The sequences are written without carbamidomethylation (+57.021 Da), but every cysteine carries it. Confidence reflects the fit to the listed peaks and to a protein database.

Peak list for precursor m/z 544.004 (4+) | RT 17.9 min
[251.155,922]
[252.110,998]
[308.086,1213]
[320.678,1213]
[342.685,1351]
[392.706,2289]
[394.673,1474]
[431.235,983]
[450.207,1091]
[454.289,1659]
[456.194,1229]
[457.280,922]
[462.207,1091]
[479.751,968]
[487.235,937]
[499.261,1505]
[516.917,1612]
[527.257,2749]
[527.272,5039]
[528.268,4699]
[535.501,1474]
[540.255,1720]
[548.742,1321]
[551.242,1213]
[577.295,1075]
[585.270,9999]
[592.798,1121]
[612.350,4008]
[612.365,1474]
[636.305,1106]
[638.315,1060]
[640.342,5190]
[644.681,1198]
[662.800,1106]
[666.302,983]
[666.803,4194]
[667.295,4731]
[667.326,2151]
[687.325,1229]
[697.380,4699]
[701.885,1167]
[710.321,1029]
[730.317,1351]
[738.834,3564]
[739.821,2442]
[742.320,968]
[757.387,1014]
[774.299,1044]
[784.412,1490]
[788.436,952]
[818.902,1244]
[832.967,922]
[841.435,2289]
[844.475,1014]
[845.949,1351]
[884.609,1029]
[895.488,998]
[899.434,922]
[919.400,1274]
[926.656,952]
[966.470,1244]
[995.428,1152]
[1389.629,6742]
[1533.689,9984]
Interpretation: RPESGLGSGYGGRSESEYER (prob. 90%)
Formula: C89H137N29O35
Calculated mass: 2171.9832 Da
Cleavages seen: 6 of 19
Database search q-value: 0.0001
Precursor neutral mass: 2171.987 Da
Stretches of unproven order: R1-G5, G11-R20
Annotated peaks: {"b6 2+": 320.678, "b8 2+": 392.706, "y3-NH3": 450.207, "b5": 527.257, "y10 2+": 585.270, "a6": 612.350, "b6": 640.342, "y11 2+": 666.803, "b7": 697.380, "y13-NH3 2+": 730.317, "y13 2+": 738.834, "b8": 784.412, "b9": 841.435, "y12": 1389.629, "y14": 1533.689}

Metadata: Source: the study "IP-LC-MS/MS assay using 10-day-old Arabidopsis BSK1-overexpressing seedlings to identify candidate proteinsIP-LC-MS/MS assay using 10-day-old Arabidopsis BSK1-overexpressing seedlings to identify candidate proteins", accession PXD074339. Sample origin: Arabidopsis thaliana. Experimental condition: material: seedlings; time: 10 days; extract: anti-GFP immunoprecipitation. The digestion used trypsin. Note that the data were acquired on timsTOF Pro with CID fragmentation.